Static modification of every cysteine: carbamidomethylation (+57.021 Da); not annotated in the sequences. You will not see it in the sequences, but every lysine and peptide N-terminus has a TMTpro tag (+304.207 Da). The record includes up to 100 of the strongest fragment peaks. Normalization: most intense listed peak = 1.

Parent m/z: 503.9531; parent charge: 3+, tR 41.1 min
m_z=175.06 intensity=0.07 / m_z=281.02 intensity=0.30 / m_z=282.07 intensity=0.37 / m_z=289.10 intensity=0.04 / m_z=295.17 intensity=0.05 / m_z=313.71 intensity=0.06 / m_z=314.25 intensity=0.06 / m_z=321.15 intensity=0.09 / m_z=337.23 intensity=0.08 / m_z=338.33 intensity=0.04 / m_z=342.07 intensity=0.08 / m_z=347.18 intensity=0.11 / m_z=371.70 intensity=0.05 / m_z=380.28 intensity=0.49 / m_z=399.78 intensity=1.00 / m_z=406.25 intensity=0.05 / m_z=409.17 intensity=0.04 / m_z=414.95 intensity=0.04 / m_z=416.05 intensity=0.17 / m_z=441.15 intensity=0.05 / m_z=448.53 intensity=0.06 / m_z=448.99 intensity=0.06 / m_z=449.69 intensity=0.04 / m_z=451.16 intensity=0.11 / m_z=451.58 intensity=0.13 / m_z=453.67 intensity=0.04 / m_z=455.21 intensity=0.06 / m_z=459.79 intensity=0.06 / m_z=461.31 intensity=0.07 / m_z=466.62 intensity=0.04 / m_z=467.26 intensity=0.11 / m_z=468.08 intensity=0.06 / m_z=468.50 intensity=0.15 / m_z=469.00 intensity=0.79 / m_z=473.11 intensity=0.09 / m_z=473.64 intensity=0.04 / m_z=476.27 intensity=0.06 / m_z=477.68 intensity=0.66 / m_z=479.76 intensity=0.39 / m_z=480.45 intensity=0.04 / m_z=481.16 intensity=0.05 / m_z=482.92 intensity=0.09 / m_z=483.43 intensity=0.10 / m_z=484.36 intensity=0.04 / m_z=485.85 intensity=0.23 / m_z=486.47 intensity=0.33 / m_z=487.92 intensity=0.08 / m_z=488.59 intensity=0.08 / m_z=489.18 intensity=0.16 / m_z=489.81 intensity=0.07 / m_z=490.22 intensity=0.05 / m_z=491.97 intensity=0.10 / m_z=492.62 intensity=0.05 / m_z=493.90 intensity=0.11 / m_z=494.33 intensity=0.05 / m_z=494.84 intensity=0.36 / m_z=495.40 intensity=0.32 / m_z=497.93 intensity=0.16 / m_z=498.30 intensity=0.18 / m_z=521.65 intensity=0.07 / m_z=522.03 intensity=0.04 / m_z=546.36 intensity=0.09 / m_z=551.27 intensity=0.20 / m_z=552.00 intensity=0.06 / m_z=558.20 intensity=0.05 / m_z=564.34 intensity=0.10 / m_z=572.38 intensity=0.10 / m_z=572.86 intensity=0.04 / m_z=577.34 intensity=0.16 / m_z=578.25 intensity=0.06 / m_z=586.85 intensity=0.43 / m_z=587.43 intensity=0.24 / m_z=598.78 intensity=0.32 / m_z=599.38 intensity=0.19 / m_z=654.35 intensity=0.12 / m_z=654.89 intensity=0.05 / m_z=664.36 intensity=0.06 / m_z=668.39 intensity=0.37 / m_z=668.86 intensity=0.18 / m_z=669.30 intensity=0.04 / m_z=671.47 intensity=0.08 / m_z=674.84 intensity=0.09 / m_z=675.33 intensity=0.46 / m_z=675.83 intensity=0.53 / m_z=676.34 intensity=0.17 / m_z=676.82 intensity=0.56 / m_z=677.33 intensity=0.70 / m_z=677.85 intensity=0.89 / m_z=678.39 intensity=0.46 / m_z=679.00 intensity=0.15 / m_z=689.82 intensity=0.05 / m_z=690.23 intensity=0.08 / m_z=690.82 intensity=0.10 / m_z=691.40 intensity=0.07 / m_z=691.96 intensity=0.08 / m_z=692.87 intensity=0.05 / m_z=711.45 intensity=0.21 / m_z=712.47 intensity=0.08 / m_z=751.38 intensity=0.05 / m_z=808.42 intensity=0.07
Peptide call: RQLGSSPAAYR, probability 99%
PTMs: only the fixed ones
Formula: C59[13C]7H109N19[15N]2O19
Calculated mass: 1508.8384 Da
Matched intensity: 15%
Bond coverage: 7 of 10
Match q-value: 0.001
Neutral mass: 1508.837 Da
Order taken from the database: R1-L3, P7-A8
Ion assignments: 175.06 y1 | 321.15 y2-NH3 | 380.28 b4²⁺ | 409.17 y3 | 467.26 b6²⁺ | 498.30 precursor-H2O³⁺ | 551.27 b8²⁺ | 572.38 b2-NH3 | 577.34 y5 | 578.25 y5 iso1 | 586.85 b9²⁺ | 664.36 y6 | 668.39 b10²⁺ | 751.38 y7 | 808.42 y8

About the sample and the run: The sample was sourced from Streptomyces formicae. Sample details: material: whole-cell biomass; medium: SFM agar; time: 5 days growth. Protease for the digest: trypsin. The peptide ions were fragmented by CID; the mass spectrometer was Orbitrap Eclipse. MS2 resolution: low (0.5 m/z tolerance).